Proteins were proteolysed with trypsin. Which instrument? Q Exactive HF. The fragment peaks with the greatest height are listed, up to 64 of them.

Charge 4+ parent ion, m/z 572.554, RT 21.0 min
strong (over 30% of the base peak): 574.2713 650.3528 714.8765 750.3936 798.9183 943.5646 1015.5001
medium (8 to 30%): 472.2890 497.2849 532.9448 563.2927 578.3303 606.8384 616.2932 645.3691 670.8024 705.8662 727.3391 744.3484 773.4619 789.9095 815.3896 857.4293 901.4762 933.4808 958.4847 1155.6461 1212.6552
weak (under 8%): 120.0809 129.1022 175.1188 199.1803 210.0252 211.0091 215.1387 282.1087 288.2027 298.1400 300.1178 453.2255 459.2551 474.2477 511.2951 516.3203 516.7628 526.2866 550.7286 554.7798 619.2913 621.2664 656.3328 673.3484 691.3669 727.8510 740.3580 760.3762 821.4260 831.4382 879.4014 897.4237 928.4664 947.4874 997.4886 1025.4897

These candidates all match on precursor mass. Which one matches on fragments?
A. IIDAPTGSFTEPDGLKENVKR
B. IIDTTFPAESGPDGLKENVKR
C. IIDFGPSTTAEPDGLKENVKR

B (IIDTTFPAESGPDGLKENVKR). Ion matches (b and y): 8 for A, 16 for B and 9 for C.

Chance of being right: 99%
Assignments:
m/z 120.0809: imm(F)
m/z 175.1188: y1
m/z 199.1803: a2
m/z 298.1400: internal PAE
m/z 472.2890: y8^2+
m/z 516.3203: y4
m/z 526.2866: b5-18
m/z 532.9448: y15^3+
m/z 578.3303: y10^2+
m/z 606.8384: y11^2+
m/z 645.3691: y5
m/z 650.3528: y12^2+
m/z 673.3484: b6-18
m/z 691.3669: b6
m/z 705.8662: y13-18^2+
m/z 714.8765: y13^2+
m/z 750.3936: y14^2+
m/z 773.4619: y6
m/z 789.9095: y15-18^2+
m/z 798.9183: y15^2+
m/z 943.5646: y8
m/z 1155.6461: y10
m/z 1212.6552: y11